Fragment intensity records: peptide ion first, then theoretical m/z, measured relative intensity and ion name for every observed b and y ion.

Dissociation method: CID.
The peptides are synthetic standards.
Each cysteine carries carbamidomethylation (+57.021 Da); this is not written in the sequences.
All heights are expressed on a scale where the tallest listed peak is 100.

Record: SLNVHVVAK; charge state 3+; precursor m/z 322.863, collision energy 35
147.113:1 y1;
159.113:1 y3²⁺;
201.123:12 b2;
208.647:1 y4²⁺;
218.150:1 y2;
276.150:1 b5²⁺;
277.176:2 y5²⁺;
315.166:1 b3;
317.218:2 y3;
325.685:1 b6²⁺;
326.711:2 y6²⁺;
375.219:5 b7²⁺;
383.732:100 y7²⁺;
410.737:1 b8²⁺;
414.235:1 b4;
416.287:2 y4;
440.274:6 y8²⁺;
551.294:1 b5;
553.346:4 y5;
650.362:1 b6;
652.414:1 y6;
749.430:1 b7;
766.457:1 y7

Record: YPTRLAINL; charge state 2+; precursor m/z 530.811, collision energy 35
246.145:35 y2;
259.640:1 b4²⁺;
261.123:6 b2;
316.182:1 b5²⁺;
351.700:2 b6²⁺;
359.229:14 y3;
362.171:1 b3;
408.242:13 b7²⁺;
430.266:5 y4;
449.279:34 y8²⁺;
465.264:100 b8²⁺;
518.272:6 b4;
543.350:2 y5;
631.356:9 b5;
699.451:4 y6;
702.393:33 b6;
800.499:21 y7;
815.477:92 b7;
897.552:5 y8;
929.520:12 b8

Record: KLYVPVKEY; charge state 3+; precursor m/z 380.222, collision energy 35
182.081:2 y1;
203.128:1 b3²⁺;
220.113:1 y3²⁺;
242.186:1 b2;
252.663:2 b4²⁺;
269.647:1 y4²⁺;
301.189:7 b5²⁺;
311.124:1 y2;
318.174:100 y5²⁺;
350.723:3 b6²⁺;
367.708:1 y6²⁺;
405.250:22 b3;
414.771:1 b7²⁺;
439.219:5 y3;
449.239:1 y7²⁺;
479.292:5 b8²⁺;
504.318:42 b4;
538.287:7 y4;
601.371:1 b5;
635.340:22 y5;
700.439:1 b6;
734.408:1 y6;
828.534:1 b7

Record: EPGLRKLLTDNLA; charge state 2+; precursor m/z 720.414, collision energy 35
203.139:1 y2;
227.103:1 b2;
284.124:1 b3;
317.182:3 y3;
341.206:1 b6²⁺;
397.208:1 b4;
432.209:1 y4;
444.263:4 y8²⁺;
454.290:1 b8²⁺;
504.814:1 b9²⁺;
522.314:3 y9²⁺;
533.257:4 y5;
553.309:19 b5;
562.327:6 b10²⁺;
607.367:14 y11²⁺;
619.349:14 b11²⁺;
646.341:6 y6;
655.893:100 y12²⁺;
675.891:62 b12²⁺;
681.404:5 b6;
759.425:2 y7;
794.488:4 b7;
887.520:3 y8;
907.572:7 b8;
1008.620:3 b9;
1043.621:1 y9;
1123.647:10 b10;
1156.705:1 y10;
1213.726:1 y11;
1237.690:1 b11;
1350.774:1 b12

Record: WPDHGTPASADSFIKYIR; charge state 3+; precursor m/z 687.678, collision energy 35
226.137:2 y3²⁺;
284.139:6 b2;
288.203:6 y2;
290.184:2 y4²⁺;
297.127:1 b5²⁺;
346.726:4 y5²⁺;
396.177:2 b7²⁺;
399.166:12 b3;
420.261:5 y6²⁺;
451.266:44 y3;
463.777:66 y7²⁺;
475.212:5 b9²⁺;
510.730:3 b10²⁺;
521.290:11 y8²⁺;
536.225:10 b4;
568.244:10 b11²⁺;
579.361:54 y4;
593.247:40 b5;
600.325:18 y10²⁺;
611.760:11 b12²⁺;
635.843:6 y11²⁺;
684.370:1 y12²⁺;
692.445:17 y5;
694.294:6 b6;
734.893:17 y13²⁺;
741.836:4 b14²⁺;
763.404:48 y14²⁺;
791.347:3 b7;
805.884:6 b15²⁺;
831.934:100 y15²⁺;
839.514:11 y6;
862.384:5 b8;
887.415:9 b16²⁺;
889.447:33 y16²⁺;
926.546:16 y7;
937.973:18 y17²⁺;
943.957:6 b17²⁺;
949.416:5 b9;
1020.453:2 b10;
1041.573:12 y8;
1112.610:3 y9;
1135.480:17 b11;
1199.642:5 y10;
1222.512:2 b12;
1270.679:1 y11;
1367.732:4 y12;
1369.581:6 b13;
1468.779:1 y13;
1482.665:5 b14;
1525.801:1 y14

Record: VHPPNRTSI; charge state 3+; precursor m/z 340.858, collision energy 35
110.071:1 immonium H;
132.102:7 y1;
216.124:1 b4²⁺;
219.134:3 y2;
237.135:13 b2;
273.145:5 b5²⁺;
320.182:15 y3;
334.187:1 b3;
344.193:1 y6²⁺;
351.196:6 b6²⁺;
392.719:14 y7²⁺;
401.720:7 b7²⁺;
431.240:1 b4;
445.236:100 b8²⁺;
461.249:3 y8²⁺;
476.283:4 y4;
545.283:1 b5;
590.326:1 y5;
687.378:1 y6

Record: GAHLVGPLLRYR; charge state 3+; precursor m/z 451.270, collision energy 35
129.066:1 b2;
175.119:1 y1;
190.108:1 b4²⁺;
247.645:1 y3²⁺;
266.125:18 b3;
268.153:1 b6²⁺;
304.187:1 y4²⁺;
316.679:1 b7²⁺;
338.182:1 y2;
360.729:1 y5²⁺;
373.221:1 b8²⁺;
379.209:15 b4;
429.763:2 b9²⁺;
437.767:42 y7²⁺;
478.277:9 b5;
487.301:68 y8²⁺;
494.283:1 y3;
507.814:1 b10²⁺;
535.299:2 b6;
543.843:100 y9²⁺;
589.346:2 b11²⁺;
607.367:1 y4;
612.372:11 y10²⁺;
632.352:1 b7;
647.891:1 y11²⁺;
720.452:1 y5;
745.436:1 b8;
817.504:1 y6;
858.520:1 b9;
874.526:1 y7

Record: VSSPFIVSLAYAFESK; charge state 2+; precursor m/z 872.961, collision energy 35
274.140:1 b3;
363.187:4 y3;
371.193:1 b4;
508.258:1 y9²⁺;
510.256:18 y4;
518.261:2 b5;
557.793:1 y10²⁺;
581.293:19 y5;
614.335:4 y11²⁺;
631.345:14 b6;
687.869:1 y12²⁺;
730.413:11 b7;
736.395:58 y13²⁺;
744.356:50 y6;
779.911:44 y14²⁺;
815.393:60 y7;
817.445:3 b8;
823.427:3 y15²⁺;
928.477:22 y8;
930.529:10 b9;
1001.567:10 b10;
1015.509:100 y9;
1114.578:82 y10;
1164.630:6 b11;
1227.662:27 y11;
1235.667:7 b12;
1374.730:5 y12;
1382.735:5 b13;
1471.783:18 y13;
1511.778:5 b14;
1558.815:4 y14;
1598.810:1 b15;
1645.847:1 y15

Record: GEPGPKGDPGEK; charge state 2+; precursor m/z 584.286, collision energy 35
276.155:1 y2;
283.650:1 b6²⁺;
284.124:2 b3;
333.177:2 y3;
341.146:1 b4;
414.217:1 y8²⁺;
418.201:1 b9²⁺;
430.230:92 y4;
438.198:1 b5;
442.727:1 y9²⁺;
491.254:28 y10²⁺;
545.257:1 y5;
566.293:14 b6;
602.278:2 y6;
623.315:1 b7;
738.342:100 b8;
827.426:1 y8;
835.394:1 b9;
981.500:1 y10;
1021.458:1 b11